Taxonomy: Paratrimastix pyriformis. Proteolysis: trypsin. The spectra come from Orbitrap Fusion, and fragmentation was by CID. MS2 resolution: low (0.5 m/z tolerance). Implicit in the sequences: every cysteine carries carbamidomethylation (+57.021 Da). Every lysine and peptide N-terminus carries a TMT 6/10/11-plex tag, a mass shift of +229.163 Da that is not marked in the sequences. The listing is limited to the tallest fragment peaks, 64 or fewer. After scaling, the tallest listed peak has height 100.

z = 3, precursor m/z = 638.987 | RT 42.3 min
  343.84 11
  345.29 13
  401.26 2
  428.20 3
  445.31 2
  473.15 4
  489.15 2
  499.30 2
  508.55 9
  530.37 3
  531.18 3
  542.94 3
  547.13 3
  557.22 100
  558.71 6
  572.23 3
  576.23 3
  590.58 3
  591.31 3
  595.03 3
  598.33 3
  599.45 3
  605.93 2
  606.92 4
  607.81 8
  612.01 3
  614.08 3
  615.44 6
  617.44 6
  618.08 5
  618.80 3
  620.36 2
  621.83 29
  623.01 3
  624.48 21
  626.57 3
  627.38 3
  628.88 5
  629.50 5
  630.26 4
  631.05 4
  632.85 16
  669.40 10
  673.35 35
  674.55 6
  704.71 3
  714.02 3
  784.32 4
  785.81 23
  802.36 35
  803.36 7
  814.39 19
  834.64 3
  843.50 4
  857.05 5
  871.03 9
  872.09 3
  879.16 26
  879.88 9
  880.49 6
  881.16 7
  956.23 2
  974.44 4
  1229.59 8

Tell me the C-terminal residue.
Arginine, i.e. R.

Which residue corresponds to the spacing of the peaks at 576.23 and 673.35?
It works out to 97.12, which fits proline (P) (residue mass 97.05).

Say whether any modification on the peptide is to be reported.
No, none to report.

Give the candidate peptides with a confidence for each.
{"DGAGRPTGGDEPSSGGLR": "99%"}

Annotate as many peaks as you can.
ion	m/z
b5++	343.84
y3	345.29
a3	445.31
b4	530.37
b10++	557.22
y6	576.23
y13++	615.44
b11++	621.83
b5-NH3	669.40
y7	673.35
y7 M+1	674.55
b13++	714.02
y17++ or b15++	785.81
y8	802.36
y8 M+1	803.36
b16++	814.39
b17++	871.03
y10	974.44
y13	1229.59

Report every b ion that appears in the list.
b4, b5, b10, b11, b13, b16 and b17.